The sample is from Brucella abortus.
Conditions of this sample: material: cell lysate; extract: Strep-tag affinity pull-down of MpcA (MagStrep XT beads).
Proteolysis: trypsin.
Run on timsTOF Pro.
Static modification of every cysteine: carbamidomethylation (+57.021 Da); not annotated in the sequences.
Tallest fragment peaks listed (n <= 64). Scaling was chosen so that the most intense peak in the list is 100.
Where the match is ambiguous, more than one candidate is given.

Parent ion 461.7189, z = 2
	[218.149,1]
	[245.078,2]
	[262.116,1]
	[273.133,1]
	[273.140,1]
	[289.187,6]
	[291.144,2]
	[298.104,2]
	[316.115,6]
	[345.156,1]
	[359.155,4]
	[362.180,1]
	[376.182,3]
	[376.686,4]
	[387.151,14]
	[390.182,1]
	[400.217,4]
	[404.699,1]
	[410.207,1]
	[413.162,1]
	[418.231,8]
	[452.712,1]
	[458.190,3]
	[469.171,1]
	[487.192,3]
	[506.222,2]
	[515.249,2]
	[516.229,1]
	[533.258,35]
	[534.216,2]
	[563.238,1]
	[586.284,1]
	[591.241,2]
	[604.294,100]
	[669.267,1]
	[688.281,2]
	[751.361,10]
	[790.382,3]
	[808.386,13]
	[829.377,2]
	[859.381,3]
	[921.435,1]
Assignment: GGGFADEAAK (confidence 99%)
Modifications: none
Elemental formula: C39H59N11O15
Mass error: +4.4 ppm
Cleavages seen: 7 of 9
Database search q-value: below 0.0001
Species: Brucella abortus
Order not shown by the fragments: A9-K10
Assigned peaks: 218.149 (y2), 245.078 (int(DE)), 289.187 (y3), 298.104 (int(ADE-H2O)), 316.115 (int(ADE)), 362.180 (a5), 376.182 (y7++), 387.151 (int(ADEA)), 390.182 (b5), 400.217 (y4-H2O), 404.699 (y8++), 418.231 (y4), 452.712 (prec-H2O++), 487.192 (b6-H2O), 515.249 (y5-H2O), 516.229 (y5-NH3), 533.258 (y5), 586.284 (y6-H2O), 604.294 (y6), 751.361 (y7), 790.382 (y8-H2O), 808.386 (y8)